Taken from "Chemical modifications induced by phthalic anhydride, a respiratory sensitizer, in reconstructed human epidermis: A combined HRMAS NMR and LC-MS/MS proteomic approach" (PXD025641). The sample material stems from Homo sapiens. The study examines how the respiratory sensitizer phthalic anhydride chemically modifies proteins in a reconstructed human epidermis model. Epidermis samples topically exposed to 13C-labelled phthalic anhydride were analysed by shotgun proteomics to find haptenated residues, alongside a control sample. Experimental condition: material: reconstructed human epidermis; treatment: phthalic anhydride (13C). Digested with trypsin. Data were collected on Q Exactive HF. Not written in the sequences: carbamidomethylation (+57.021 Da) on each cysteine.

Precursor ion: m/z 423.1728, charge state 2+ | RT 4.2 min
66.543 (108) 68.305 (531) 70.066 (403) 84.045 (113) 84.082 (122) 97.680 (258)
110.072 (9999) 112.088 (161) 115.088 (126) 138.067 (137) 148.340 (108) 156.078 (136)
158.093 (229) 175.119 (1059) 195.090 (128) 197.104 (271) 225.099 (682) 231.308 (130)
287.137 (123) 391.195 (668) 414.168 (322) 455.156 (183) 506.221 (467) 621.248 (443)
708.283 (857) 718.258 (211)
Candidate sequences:
* HSDDSER, confident
Molecular formula: C31H48N12O16
Bonds covered: 5 of 6
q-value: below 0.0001
Order not fixed by the main ion series: S5-E6
Fragment ions:
66.543 (108) [?] 68.305 (531) [?] 70.066 (403) [?] 84.045 (113) [imm(E-18)] 84.082 (122) [?] 97.680 (258) [?]
110.072 (9999) [imm(H)] 112.088 (161) [imm(R-17)] 115.088 (126) [?] 138.067 (137) [?] 148.340 (108) [?] 156.078 (136) [?]
158.093 (229) [y1-17] 175.119 (1059) [y1] 195.090 (128) [?] 197.104 (271) [a2] 225.099 (682) [b2] 231.308 (130) [?]
287.137 (123) [y2-17] 391.195 (668) [y3] 414.168 (322) [p-18^2+] 455.156 (183) [b4] 506.221 (467) [y4] 621.248 (443) [y5]
708.283 (857) [y6] 718.258 (211) [?]